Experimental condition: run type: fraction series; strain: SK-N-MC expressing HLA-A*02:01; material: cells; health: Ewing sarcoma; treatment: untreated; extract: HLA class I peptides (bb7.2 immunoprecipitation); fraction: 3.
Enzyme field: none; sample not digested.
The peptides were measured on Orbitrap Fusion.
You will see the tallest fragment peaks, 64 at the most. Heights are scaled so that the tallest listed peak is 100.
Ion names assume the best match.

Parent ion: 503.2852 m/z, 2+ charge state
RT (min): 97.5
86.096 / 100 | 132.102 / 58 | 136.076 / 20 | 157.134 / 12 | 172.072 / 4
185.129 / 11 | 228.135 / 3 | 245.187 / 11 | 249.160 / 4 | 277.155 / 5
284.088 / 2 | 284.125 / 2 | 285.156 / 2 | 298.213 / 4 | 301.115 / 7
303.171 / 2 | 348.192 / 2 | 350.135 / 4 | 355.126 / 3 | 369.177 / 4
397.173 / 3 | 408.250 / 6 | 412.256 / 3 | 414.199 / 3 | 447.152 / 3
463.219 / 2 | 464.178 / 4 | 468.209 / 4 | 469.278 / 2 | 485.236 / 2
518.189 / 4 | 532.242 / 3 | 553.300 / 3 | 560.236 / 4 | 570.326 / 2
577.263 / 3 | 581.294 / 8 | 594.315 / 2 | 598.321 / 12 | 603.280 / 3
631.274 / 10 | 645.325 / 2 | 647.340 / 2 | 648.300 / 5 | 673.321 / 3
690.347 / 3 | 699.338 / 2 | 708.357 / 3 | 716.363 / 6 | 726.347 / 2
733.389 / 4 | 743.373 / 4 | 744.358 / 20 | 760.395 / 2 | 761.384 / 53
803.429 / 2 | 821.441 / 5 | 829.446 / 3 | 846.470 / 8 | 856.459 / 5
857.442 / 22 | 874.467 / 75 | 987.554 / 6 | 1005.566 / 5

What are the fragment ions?
132.10  y1 +L
245.19  y2 +L
408.25  y3 +Y
594.32  y5 +GE
708.36  y6 +N
821.44  y7 +L
185.13  b2 +AL
298.21  b3 +L
412.26  b4 +N
469.28  b5 +G
598.32  b6 +E
761.38  b7 +Y
874.47  b8 +L
690.35  y6-H2O
803.43  y7-H2O
581.29  b6-NH3
743.37  b7-H2O
744.36  b7-NH3
856.46  b8-H2O
857.44  b8-NH3
157.13  a2
570.33  a6
733.39  a7
846.47  a8
1005.57  precursor
172.07  internal NG
228.14  internal LN
249.16  internal YL-CO
277.16  internal YL
285.16  internal LNG
301.12  internal NGE
350.14  internal GEY
414.20  internal LNGE
463.22  internal GEYL
464.18  internal NGEY
86.10  immonium L/I
136.08  immonium Y

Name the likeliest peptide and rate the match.
#1 ALLNGEYLL | 99%

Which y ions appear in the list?
y1, y2, y3, y5, y6 and y7.

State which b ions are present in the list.
b2, b3, b4, b5, b6, b7 and b8.

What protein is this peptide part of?
WD repeat-containing protein 18 (WDR18, Q9BV38), residues 45 to 53.

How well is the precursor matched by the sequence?
m/z (calc) = 503.2844; error = +1.6 ppm.